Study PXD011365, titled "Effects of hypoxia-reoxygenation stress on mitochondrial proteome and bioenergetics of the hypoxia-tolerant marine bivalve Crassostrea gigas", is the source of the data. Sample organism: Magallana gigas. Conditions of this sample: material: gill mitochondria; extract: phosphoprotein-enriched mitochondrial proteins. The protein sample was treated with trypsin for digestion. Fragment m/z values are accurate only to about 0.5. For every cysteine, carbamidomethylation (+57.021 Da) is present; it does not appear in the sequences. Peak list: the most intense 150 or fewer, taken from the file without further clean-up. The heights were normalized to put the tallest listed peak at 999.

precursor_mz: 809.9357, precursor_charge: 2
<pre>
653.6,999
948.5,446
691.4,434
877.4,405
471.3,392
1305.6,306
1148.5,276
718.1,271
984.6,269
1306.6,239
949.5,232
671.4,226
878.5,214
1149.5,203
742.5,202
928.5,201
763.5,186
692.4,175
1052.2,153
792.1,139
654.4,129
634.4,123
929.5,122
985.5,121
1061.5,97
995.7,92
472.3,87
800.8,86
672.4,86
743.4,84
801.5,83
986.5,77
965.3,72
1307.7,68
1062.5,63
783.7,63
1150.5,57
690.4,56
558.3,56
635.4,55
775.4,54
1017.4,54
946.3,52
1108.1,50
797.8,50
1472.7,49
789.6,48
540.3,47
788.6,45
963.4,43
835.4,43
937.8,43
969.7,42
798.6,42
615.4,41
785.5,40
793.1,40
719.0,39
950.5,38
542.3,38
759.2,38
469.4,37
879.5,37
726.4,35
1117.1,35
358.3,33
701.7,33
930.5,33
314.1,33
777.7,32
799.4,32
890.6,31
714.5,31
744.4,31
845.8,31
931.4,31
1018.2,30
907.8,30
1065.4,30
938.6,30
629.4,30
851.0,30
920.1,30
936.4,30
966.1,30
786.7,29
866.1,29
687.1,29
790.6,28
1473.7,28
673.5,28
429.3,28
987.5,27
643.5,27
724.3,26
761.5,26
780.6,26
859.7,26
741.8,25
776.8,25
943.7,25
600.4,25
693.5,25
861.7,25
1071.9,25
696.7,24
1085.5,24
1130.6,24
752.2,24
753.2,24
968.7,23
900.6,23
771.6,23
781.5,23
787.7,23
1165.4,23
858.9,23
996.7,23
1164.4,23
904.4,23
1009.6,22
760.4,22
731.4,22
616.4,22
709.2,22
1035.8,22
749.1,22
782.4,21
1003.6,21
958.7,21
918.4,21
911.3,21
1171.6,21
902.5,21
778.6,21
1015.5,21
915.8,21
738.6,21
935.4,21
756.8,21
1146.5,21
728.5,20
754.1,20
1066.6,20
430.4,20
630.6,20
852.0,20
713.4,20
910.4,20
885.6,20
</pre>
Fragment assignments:
314.1 b3
471.3 y4
472.3 y4 M+1
540.3 b5-H2O
558.3 b5
634.4 y5
635.4 y5 M+1
643.5 a6
653.6 y11^2+
671.4 b6
672.4 b6 M+1
691.4 y6
692.4 y6 M+1
718.1 y12^2+
742.5 b7
743.4 b7 M+1
800.8 precursor-H2O^2+
877.4 y7
878.5 y7 M+1
928.5 b8
929.5 b8 M+1
948.5 y8
949.5 y8 M+1
985.5 b9
986.5 b9 M+1
1061.5 y9
1062.5 y9 M+1
1130.6 b10-H2O
1148.5 b10
1149.5 b10 M+1
1305.6 y11
1306.6 y11 M+1
1472.7 b13
1473.7 b13 M+1
ID: IAEPFIAWGYPNLK
Probability: 0.99
Close rivals: nothing close
Modified residues: none
Molecular formula: C80H115N17O19
Theoretical neutral mass: 1617.8555 Da
Precursor mass error: +0.8 ppm
Bonds covered: 9 of 13
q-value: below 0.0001